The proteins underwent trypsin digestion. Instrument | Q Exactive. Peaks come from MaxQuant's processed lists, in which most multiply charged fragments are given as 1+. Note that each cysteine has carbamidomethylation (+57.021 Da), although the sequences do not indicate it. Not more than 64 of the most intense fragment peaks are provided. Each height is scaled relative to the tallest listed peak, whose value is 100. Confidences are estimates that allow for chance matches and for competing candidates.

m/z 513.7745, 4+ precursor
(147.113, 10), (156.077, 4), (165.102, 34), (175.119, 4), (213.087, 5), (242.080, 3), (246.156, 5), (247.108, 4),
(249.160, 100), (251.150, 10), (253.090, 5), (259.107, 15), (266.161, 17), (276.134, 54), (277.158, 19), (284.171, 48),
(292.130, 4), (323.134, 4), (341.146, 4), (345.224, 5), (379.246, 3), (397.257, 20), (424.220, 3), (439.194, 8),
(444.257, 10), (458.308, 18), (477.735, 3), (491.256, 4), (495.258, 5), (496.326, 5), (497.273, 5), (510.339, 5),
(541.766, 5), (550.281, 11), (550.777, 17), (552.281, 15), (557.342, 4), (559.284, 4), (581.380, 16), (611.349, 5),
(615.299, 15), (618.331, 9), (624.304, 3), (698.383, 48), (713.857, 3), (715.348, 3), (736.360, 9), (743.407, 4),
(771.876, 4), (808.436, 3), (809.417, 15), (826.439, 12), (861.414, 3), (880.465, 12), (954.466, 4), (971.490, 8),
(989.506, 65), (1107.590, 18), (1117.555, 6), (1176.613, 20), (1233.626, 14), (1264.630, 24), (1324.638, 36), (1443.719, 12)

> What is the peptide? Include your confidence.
{"RVTSIADHLNCGFALIHK": "99%"}

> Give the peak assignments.
y1 (147.113), y2-H2O (266.161), internal GFA (276.134), y2 (284.171), y3-H2O (379.246), y3 (397.257), b4 (444.257), b9++ (497.273), y4 (510.339), b5 (557.342), y5 (581.380), b6-NH3 (611.349), b13++ (736.360), b7 (743.407), b14++ (771.876), b8 (880.465), b10 (1107.590), b12 (1324.638)

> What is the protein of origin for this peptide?
ribose-phosphate diphosphokinase (NEMVEDRAFT_v1g180130, A7RNC7), residues 177 to 194.

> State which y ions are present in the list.
y1, y2, y3, y4 and y5.

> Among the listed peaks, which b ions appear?
b4, b5, b7, b8, b9, b10, b12, b13 and b14.